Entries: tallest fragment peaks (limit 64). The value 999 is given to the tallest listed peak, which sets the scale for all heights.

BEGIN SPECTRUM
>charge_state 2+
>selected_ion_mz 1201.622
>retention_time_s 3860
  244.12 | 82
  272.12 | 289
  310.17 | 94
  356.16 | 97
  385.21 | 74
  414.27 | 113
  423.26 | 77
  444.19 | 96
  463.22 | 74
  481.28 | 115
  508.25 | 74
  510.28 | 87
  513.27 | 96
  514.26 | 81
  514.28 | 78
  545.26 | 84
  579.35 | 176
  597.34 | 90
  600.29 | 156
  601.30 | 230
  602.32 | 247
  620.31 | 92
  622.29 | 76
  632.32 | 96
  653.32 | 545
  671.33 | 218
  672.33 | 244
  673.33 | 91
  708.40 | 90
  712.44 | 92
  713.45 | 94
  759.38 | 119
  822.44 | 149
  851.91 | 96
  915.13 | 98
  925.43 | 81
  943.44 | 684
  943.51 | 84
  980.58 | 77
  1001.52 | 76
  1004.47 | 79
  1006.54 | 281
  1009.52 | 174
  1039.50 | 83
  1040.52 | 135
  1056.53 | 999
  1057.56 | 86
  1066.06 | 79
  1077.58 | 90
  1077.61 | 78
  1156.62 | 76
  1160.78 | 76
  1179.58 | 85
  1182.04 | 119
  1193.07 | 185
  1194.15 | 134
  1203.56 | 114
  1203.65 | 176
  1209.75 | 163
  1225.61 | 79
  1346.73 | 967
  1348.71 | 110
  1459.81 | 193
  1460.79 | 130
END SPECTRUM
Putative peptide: [Carbamidomethyl]-DVLQSASGQLPATAALNEVGIYK - leaning
Measured neutral mass: 2401.229 Da
Marked peaks: 244.12 is a2 | 272.12 is b2 | 310.17 is y2 | 385.21 is b3 | 423.26 is y3 | 513.27 is b4 | 579.35 is y5 | 600.29 is b5 | 653.32 is b6-H2O | 671.33 is b6 | 708.40 is y6 | 822.44 is y7 | 925.43 is b9-H2O | 943.44 is b9 | 1006.54 is y9 | 1009.52 is y20 2+ | 1039.50 is b10-NH3 | 1056.53 is b10 | 1057.56 is y21-NH3 2+ | 1066.06 is y21 2+ | 1077.61 is y10 | 1346.73 is y13 | 1459.81 is y14

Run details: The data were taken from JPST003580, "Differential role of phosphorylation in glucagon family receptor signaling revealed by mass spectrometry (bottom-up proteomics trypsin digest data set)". Species of origin: Homo sapiens. Experimental condition: strain: FreeStyle 293-F; material: cells; treatment: glucagon (1-29); dose: 1 µM; time: 10 min. Protease: trypsin.